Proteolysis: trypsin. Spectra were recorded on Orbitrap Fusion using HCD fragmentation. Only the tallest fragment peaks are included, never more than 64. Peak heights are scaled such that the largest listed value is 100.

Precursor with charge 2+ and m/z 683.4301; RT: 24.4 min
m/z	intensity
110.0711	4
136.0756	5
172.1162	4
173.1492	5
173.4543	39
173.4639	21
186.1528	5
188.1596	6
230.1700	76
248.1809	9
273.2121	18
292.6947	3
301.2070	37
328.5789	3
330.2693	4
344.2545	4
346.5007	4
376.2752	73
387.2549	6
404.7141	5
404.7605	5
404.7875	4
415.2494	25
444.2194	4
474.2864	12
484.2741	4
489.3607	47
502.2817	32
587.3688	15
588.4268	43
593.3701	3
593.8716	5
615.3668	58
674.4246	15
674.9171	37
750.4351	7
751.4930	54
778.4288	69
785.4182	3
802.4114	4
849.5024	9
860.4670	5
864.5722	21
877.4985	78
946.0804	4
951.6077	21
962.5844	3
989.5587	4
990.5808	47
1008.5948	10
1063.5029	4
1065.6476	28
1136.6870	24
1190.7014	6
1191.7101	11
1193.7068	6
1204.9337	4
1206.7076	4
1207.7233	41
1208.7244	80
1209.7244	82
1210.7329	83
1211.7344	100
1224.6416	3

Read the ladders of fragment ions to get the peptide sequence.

The precursor at m/z 683.4301 with charge 2+ has a neutral mass of 1364.846 Da.

y ions, from the C-terminus, starting at water plus a proton (19.018):
y1 376.2752: +357.2574 = K(+229.16)
y2 489.3607: +113.0855 = L/I
y3 588.4268: +99.0661 = V
y4 751.4930: +163.0662 = Y
y5 864.5722: +113.0792 = L/I
y6 951.6077: +87.0355 = S
y7 1065.6476: +114.0399 = N
Subtract the last y ion from the whole peptide (MH+): 300.21 = A with the terminal +229.16

b series, N-terminal end first, starting from the mass of a proton (1.007):
b1 301.2070: +300.1997 = A with the terminal +229.16
b2 415.2494: +114.0424 = N
b3 502.2817: +87.0323 = S
b4 615.3668: +113.0851 = L/I
b5 778.4288: +163.0620 = Y
b6 877.4985: +99.0697 = V
b7 990.5808: +113.0823 = L/I
Whole peptide (MH+, less water) minus the last b ion: 357.26 = K(+229.16)

Peptide match [+229.1629]-ANSLYVIK[+229.1629]; calc. mass 1364.843 Da. These steps cannot tell L from I.

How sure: 99%
Marked peaks: 376.28 y1 +K[+229.1629]; 489.36 y2 +I; 588.43 y3 +V; 751.49 y4 +Y; 864.57 y5 +L; 951.61 y6 +S; 1065.65 y7 +N; 301.21 b1 +[+229.1629]-A; 415.25 b2 +N; 502.28 b3 +S; 615.37 b4 +L; 778.43 b5 +Y; 877.50 b6 +V; 990.58 b7 +I; 484.27 b3-H2O; 860.47 b6-NH3; 273.21 a1; 387.25 a2; 474.29 a3; 587.37 a4; 750.44 a5; 849.50 a6; 962.58 a7; 674.42 precursor-H2O^2+; 674.92 precursor-NH3^2+; 136.08 Y immonium; 230.17 intact tag